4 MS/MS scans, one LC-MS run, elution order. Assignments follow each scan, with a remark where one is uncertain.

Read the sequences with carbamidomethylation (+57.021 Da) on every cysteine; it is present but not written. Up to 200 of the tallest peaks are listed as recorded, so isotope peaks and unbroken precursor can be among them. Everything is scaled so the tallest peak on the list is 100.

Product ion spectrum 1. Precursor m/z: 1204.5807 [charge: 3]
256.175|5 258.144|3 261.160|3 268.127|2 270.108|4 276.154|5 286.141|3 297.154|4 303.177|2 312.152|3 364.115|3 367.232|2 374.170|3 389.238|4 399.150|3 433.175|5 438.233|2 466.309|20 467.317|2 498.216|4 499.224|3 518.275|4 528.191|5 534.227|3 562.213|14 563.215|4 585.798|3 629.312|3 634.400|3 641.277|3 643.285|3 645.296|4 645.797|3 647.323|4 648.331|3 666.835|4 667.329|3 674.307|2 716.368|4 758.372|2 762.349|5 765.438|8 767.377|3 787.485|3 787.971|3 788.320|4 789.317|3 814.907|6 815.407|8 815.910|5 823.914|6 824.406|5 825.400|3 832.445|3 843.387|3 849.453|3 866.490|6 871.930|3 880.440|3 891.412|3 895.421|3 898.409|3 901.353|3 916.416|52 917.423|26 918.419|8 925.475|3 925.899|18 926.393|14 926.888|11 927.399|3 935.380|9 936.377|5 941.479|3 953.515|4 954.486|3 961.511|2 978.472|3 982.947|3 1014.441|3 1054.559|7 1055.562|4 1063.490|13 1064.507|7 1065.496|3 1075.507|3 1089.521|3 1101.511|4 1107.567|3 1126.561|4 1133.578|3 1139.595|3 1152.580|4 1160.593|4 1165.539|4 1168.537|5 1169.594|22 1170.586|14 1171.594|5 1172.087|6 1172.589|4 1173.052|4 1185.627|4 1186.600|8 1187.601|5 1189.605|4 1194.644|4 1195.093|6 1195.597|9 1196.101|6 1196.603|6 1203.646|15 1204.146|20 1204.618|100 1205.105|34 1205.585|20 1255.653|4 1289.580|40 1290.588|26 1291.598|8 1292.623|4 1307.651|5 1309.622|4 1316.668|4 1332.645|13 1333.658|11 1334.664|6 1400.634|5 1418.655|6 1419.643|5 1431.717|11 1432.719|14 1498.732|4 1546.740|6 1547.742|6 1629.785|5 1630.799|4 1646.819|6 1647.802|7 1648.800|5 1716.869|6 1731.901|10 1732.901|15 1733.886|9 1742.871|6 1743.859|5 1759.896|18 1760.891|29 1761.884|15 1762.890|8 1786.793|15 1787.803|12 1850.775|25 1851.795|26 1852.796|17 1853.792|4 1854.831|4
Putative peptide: RVPLPAMTSTDYVNTIPTSM(+15.99)EPEFPGDEEIEK as its M+2 isotope
Probability: 0.75
Also possible: RVPLPAMTSTDYVNTIP(+15.99)TSMEPEFPGDEEIEK as its M+2 isotope [0.10]
Localization is not certain.
Observed mass: 3610.720 Da (M+2 peak)
Peak identities under the best match: 256.175 [b2]; 258.144 [y2-H2O]; 270.108 [internal PGD]; 276.154 [y2]; 364.115 [internal SM(+15.99)E]; 374.170 [internal PEF]; 389.238 [y3]; 399.150 [internal PGDE]; 433.175 [internal PTSM(+15.99)]; 466.309 [b4]; 467.317 [b4 M+1]; 518.275 [y4]; 528.191 [internal PGDEE]; 562.213 [internal PTSM(+15.99)E]; 563.215 [internal PTSM(+15.99)E M+1]; 629.312 [y5-H2O]; 634.400 [b6]; 641.277 [internal PGDEEI]; 645.296 [y11(2+)]; 645.797 [y11(2+) M+1]; 647.323 [y5]; 648.331 [y5 M+1]; 666.835 [b12(2+)]; 716.368 [b13(2+)]; 762.349 [y6]; 765.438 [b7]; 814.907 [b15-H2O(2+)]; 815.407 [b15-NH3(2+)]; 815.910 [b15-NH3(2+) M+1]; 823.914 [b15(2+)]; 849.453 [b8-NH3]; 866.490 [b8]; 871.930 [b16-NH3(2+)]; 880.440 [b16(2+)]; 898.409 [y8-H2O]; 916.416 [y8]; 917.423 [y8 M+1]; 918.419 [y8 M+2]; 925.899 [y16(2+)]; 926.393 [y16(2+) M+1]; 926.888 [y16(2+) M+2]; 953.515 [b9]; 1054.559 [b10]; 1055.562 [b10 M+1]; 1063.490 [y9]; 1152.580 [b11-NH3]; 1169.594 [b11]; 1289.580 [y11]; 1290.588 [y11 M+1]; 1291.598 [y11 M+2]; 1332.645 [b12]; 1333.658 [b12 M+1]; 1334.664 [b12 M+2]; 1400.634 [y12-H2O]; 1418.655 [y12]; 1431.717 [b13]; 1432.719 [b13 M+1]; 1546.740 [b28(2+)]; 1629.785 [b15-NH3]; 1630.799 [b15-NH3 M+1]; 1646.819 [b15]; 1731.901 [a16]; 1732.901 [a16 M+1]; 1742.871 [b16-NH3]; 1759.896 [b16]; 1760.891 [b16 M+1]; 1761.884 [b16 M+2]; 1762.890 [b16 M+3]; 1786.793 [y16-CH4SO]; 1787.803 [y16-CH4SO M+1]; 1850.775 [y16]

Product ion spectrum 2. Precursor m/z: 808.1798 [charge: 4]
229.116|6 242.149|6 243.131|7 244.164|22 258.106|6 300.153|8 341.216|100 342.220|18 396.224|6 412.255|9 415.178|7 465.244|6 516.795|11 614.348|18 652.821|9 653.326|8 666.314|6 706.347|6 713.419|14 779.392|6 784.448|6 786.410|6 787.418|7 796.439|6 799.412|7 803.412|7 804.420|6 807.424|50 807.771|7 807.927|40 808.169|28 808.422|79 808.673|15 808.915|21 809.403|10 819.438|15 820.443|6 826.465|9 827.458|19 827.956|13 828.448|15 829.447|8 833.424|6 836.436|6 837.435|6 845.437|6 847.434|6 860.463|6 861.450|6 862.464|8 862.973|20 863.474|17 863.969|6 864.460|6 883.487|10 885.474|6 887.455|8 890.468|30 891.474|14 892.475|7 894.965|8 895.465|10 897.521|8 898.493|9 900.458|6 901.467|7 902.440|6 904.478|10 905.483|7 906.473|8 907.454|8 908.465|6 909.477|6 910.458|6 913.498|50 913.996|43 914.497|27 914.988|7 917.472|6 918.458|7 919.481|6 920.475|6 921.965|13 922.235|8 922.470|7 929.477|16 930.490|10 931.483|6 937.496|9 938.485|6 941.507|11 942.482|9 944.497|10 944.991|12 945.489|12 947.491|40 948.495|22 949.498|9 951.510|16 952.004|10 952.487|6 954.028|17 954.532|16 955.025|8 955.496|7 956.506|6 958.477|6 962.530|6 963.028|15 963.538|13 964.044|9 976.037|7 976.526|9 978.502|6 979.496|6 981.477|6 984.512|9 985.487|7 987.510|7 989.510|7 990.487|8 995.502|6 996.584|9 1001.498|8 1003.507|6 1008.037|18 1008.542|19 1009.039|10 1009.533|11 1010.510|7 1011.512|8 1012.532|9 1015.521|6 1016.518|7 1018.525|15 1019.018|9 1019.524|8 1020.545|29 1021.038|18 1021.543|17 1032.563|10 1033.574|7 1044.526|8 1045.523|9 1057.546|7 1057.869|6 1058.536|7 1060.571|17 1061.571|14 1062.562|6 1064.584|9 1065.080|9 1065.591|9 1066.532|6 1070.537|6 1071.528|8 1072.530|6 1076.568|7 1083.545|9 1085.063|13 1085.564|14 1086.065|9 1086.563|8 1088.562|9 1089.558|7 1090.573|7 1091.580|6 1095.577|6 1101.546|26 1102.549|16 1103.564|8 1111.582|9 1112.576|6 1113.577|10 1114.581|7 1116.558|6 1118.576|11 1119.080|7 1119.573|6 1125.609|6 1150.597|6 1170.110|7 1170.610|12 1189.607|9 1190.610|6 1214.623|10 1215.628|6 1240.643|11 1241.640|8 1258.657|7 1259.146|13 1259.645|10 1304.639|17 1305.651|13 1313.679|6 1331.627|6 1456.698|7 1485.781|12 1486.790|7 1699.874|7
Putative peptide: STTLRM(+15.99)LAGLEDVTAGRILIGDTDVTTAPPK as its M+1 isotope
Probability: 0.90
Also possible: nothing close
Modified residues: oxidation on M6; Calculated mass: 3227.7071 Da; Observed mass: 3228.690 Da (M+1 peak); Residues whose order the peaks leave open: S1-M6, G16-R17, P30-K31
Peak identities: 242.149 [internal LAG]; 243.131 [internal LE]; 244.164 [y2]; 300.153 [internal GLE]; 341.216 [y3]; 342.220 [y3 M+1]; 412.255 [y4]; 415.178 [internal GLED]; 465.244 [y9(2+)]; 614.348 [y6]; 652.821 [b12(2+)]; 653.326 [b12(2+) M+1]; 706.347 [b6]; 713.419 [y7]; 779.392 [b15-H2O(2+)]; 803.412 [prec-H2O(4+)]; 807.927 [prec(4+)]; 819.438 [b7]; 820.443 [b7 M+1]; 827.458 [y16(2+)]; 827.956 [y16(2+) M+1]; 828.448 [y8]; 829.447 [y8 M+1]; 862.973 [y17(2+)]; 863.474 [y17(2+) M+1]; 863.969 [y17(2+) M+2]; 883.487 [b9-CH4SO]; 890.468 [b8]; 891.474 [b8 M+1]; 892.475 [b8 M+2]; 894.965 [b17(2+)]; 895.465 [b17(2+) M+1]; 904.478 [y18-H2O(2+)]; 913.498 [y18(2+)]; 913.996 [y18(2+) M+1]; 914.497 [y18(2+) M+2]; 929.477 [y9]; 942.482 [b18-H2O(2+)]; 947.491 [b9]; 948.495 [b9 M+1]; 949.498 [b9 M+2]; 951.510 [b18(2+)]; 952.004 [b18(2+) M+1]; 954.028 [y19-H2O(2+)]; 954.532 [y19-H2O(2+) M+1]; 955.025 [y19-H2O(2+) M+2]; 963.028 [y19(2+)]; 963.538 [y19(2+) M+1]; 964.044 [y19(2+) M+2]; 1008.037 [b19(2+)]; 1008.542 [b19(2+) M+1]; 1009.039 [b19(2+) M+2]; 1009.533 [b19(2+) M+3]; 1020.545 [y20(2+)]; 1021.038 [y20(2+) M+1]; 1021.543 [y20(2+) M+2]; 1044.526 [y10]; 1045.523 [y10 M+1]; 1060.571 [b10]; 1061.571 [b10 M+1]; 1064.584 [b20(2+)]; 1065.080 [b20(2+) M+1]; 1065.591 [b20(2+) M+2]; 1076.568 [y21-NH3(2+)]; 1083.545 [y11-H2O]; 1085.063 [y21(2+)]; 1085.564 [y21(2+) M+1]; 1086.065 [y21(2+) M+2]; 1086.563 [y21(2+) M+3]; 1101.546 [y11]; 1102.549 [y11 M+1]; 1150.597 [b22(2+)]; 1170.110 [y23(2+)]; 1170.610 [y23(2+) M+1]; 1189.607 [b11]; 1190.610 [b11 M+1]; 1214.623 [y12]; 1215.628 [y12 M+1]; 1240.643 [b12-CH4SO]; 1241.640 [b12-CH4SO M+1]; 1258.657 [b24(2+)]; 1304.639 [b12]; 1305.651 [b12 M+1]

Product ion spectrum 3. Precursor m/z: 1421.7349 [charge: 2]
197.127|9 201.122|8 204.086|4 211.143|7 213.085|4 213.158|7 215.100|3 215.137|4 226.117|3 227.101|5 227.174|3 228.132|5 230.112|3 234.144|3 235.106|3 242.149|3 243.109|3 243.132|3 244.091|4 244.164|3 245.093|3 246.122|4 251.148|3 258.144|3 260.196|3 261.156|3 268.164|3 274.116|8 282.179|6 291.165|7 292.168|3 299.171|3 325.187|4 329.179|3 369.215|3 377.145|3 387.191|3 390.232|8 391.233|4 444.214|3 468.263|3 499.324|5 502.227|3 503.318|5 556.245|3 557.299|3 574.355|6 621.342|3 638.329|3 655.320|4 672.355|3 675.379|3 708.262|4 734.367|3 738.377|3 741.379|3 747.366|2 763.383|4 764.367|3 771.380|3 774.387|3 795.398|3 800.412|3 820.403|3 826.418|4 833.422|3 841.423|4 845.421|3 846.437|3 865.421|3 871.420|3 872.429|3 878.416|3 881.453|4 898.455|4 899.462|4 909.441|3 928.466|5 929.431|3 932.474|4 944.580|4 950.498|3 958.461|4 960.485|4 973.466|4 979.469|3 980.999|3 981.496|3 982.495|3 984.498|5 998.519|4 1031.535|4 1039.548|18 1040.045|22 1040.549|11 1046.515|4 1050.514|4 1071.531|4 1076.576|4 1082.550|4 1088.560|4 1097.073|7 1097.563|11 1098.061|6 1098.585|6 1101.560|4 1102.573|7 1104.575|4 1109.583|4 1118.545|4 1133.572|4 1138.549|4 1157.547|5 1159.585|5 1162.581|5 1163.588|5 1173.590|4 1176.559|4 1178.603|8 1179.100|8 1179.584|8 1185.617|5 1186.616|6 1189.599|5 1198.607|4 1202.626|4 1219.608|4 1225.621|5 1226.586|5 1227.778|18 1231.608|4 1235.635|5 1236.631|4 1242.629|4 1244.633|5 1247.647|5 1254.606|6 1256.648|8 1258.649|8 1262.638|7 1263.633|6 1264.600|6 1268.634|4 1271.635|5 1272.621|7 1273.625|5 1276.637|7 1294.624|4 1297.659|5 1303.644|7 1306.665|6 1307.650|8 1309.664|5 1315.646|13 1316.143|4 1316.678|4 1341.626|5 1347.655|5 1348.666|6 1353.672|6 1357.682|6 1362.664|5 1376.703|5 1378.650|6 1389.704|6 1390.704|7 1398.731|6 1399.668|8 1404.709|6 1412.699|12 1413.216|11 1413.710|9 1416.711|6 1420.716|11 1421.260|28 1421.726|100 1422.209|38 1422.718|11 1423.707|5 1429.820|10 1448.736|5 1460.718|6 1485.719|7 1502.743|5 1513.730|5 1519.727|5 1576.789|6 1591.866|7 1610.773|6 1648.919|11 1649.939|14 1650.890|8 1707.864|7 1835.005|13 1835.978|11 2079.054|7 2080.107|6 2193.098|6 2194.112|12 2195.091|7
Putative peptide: VLSWYDNEWGYSNALVRLTALVGSK as its M+1 isotope
Probability: 0.55
Also possible: VLSWYDNEWGYSN(+0.98)ALVRLTALVGSK [0.40]
Deamidation and a 13C precursor both add about 1 Da.
Observed mass: 2841.455 Da (M+1 peak)
Peak identities under the best match: 213.158 [b2]; 234.144 [y2]; 282.179 [b3-H2O]; 291.165 [y3]; 292.168 [y3 M+1]; 299.171 [internal NAL]; 390.232 [y4]; 391.233 [y4 M+1]; 468.263 [b4-H2O]; 503.318 [y5]; 574.355 [y6]; 764.367 [b6]; 878.416 [b7]; 944.580 [y9]; 1039.548 [y19(2+)]; 1040.045 [y19(2+) M+1]; 1040.549 [y19(2+) M+2]; 1088.560 [y20-NH3(2+)]; 1097.073 [y20(2+)]; 1178.603 [y21(2+)]; 1179.100 [y21(2+) M+1]; 1227.778 [y12]; 1262.638 [y22-H2O(2+)]; 1271.635 [y22(2+)]; 1362.664 [y24-H2O(2+)]; 1412.699 [prec-NH3(2+)]; 1648.919 [y16]; 1835.005 [y17]; 2193.098 [y20]; 2194.112 [y20 M+1]

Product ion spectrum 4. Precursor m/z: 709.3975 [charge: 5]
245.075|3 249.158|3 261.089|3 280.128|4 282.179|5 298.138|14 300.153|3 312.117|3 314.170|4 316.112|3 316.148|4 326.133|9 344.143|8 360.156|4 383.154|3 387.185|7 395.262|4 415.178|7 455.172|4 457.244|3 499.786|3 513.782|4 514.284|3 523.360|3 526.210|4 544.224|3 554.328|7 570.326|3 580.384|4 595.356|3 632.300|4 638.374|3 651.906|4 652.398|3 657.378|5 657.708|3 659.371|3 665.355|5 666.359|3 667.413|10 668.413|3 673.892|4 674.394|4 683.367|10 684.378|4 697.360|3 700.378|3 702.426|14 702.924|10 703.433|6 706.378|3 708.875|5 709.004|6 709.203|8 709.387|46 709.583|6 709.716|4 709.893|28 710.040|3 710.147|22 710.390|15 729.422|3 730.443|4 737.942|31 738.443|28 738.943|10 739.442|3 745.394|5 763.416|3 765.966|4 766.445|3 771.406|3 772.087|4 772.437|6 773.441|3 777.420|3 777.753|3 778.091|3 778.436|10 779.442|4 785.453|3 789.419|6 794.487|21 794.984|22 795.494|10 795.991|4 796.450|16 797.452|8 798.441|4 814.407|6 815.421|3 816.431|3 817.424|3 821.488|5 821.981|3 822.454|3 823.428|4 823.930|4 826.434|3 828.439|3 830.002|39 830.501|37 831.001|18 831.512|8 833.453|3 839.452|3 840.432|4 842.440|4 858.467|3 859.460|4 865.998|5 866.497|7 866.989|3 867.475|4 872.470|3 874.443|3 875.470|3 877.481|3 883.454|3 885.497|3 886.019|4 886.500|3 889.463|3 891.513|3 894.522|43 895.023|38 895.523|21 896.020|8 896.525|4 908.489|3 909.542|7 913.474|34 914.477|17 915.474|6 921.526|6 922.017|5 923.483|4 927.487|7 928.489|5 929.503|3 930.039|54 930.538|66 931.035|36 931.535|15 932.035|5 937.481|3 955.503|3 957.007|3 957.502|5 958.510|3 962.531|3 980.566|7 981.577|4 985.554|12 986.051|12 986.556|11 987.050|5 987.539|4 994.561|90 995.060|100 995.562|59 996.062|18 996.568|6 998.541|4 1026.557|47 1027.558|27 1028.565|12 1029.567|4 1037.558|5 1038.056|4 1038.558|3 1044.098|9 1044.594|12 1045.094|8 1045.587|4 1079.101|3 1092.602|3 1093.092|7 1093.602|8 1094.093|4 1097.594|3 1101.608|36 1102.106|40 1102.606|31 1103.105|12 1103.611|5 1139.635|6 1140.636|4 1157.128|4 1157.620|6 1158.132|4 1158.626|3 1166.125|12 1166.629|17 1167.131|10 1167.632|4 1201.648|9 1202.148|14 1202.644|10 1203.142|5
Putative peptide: VMQ(+0.98)SGKPLAIIAEDVEAEALATLVVNRIRGTFK as its M+2 isotope
Probability: 0.90
Also possible: nothing close
Modified residues: deamidation on Q3; Calculated mass: 3539.9385 Da; Observed mass: 3541.951 Da (M+2 peak); Residues whose order the peaks leave open: V1-Q3, S4-K6, P7-L8, V24-K33
Peak identities: 245.075 [internal ED]; 261.089 [internal MQ(+0.98)]; 282.179 [internal PLA]; 300.153 [internal VEA]; 314.170 [internal IAE]; 316.112 [internal AED]; 326.133 [internal EDV-H2O]; 344.143 [internal EDV]; 360.156 [b3]; 395.262 [internal PLAI]; 415.178 [internal AEDV]; 457.244 [b9(2+)]; 513.782 [b10(2+)]; 514.284 [b10(2+) M+1]; 570.326 [b11(2+)]; 595.356 [y10(2+)]; 632.300 [b6]; 651.906 [y11(2+)]; 702.426 [y12(2+)]; 702.924 [y12(2+) M+1]; 729.422 [y13-NH3(2+)]; 737.942 [y13(2+)]; 738.443 [y13(2+) M+1]; 738.943 [y13(2+) M+2]; 739.442 [y13(2+) M+3]; 777.420 [b15(2+)]; 794.487 [y14(2+)]; 794.984 [y14(2+) M+1]; 821.488 [y15-NH3(2+)]; 830.002 [y15(2+)]; 830.501 [y15(2+) M+1]; 831.001 [y15(2+) M+2]; 842.440 [b8]; 886.019 [y16-NH3(2+)]; 894.522 [y16(2+)]; 895.023 [y16(2+) M+1]; 895.523 [y16(2+) M+2]; 896.020 [y16(2+) M+3]; 913.474 [b9]; 914.477 [b9 M+1]; 915.474 [b9 M+2]; 921.526 [y17-NH3(2+)]; 930.039 [y17(2+)]; 930.538 [y17(2+) M+1]; 931.035 [y17(2+) M+2]; 931.535 [y17(2+) M+3]; 985.554 [y18-H2O(2+)]; 986.051 [y18-H2O(2+) M+1]; 986.556 [y18-H2O(2+) M+2]; 987.050 [y18-H2O(2+) M+3]; 994.561 [y18(2+)]; 995.060 [y18(2+) M+1]; 995.562 [y18(2+) M+2]; 996.062 [y18(2+) M+3]; 1026.557 [b10]; 1027.558 [b10 M+1]; 1028.565 [b10 M+2]; 1029.567 [b10 M+3]; 1044.098 [y19(2+)]; 1044.594 [y19(2+) M+1]; 1045.094 [y19(2+) M+2]; 1045.587 [y19(2+) M+3]; 1092.602 [y20-H2O(2+)]; 1093.092 [y20-NH3(2+)]; 1093.602 [y20-NH3(2+) M+1]; 1101.608 [y20(2+)]; 1102.106 [y20(2+) M+1]; 1102.606 [y20(2+) M+2]; 1103.105 [y20(2+) M+3]; 1139.635 [b11]; 1140.636 [b11 M+1]; 1157.128 [y21-H2O(2+)]; 1157.620 [y21-H2O(2+) M+1]; 1166.125 [y21(2+)]; 1166.629 [y21(2+) M+1]; 1167.131 [y21(2+) M+2]; 1167.632 [y21(2+) M+3]; 1201.648 [y22(2+)]; 1202.148 [y22(2+) M+1]; 1202.644 [y22(2+) M+2]; 1203.142 [y22(2+) M+3]

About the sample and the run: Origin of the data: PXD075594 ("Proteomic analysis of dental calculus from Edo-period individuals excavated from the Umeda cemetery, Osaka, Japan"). Conditions of this sample: organism: Homo sapiens; material: dental calculus (archaeological). The protein sample was treated with trypsin for digestion. The measurements used Q Exactive Plus as the mass spectrometer and HCD for fragmentation.